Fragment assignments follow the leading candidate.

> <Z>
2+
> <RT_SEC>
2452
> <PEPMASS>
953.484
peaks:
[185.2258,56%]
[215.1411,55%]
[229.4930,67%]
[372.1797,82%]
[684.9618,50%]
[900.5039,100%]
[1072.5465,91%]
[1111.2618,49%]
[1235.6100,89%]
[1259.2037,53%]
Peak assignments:
* 900.5039 = y8
* 1072.5465 = y10 +GD
* 1235.6100 = y11 +Y
* 372.1797 = b3 +IEE
* 215.1411 = a2
Top hit: IEEWLYGDPLSIDDLK (90%)
PTMs: none | Matched intensity: 60% | Measured neutral mass: 1904.953 Da

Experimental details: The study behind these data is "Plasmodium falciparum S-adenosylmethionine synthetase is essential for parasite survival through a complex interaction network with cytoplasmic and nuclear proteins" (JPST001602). Conditions of this sample: organism: Plasmodium falciparum; strain: NF54; extract: streptavidin pull-down of biotinylated proteins; method: nanoLC-MS/MS Orbitrap Exploris 480 DDA positive mode. The peptides come from proteins digested with trypsin. Fragmented using HCD.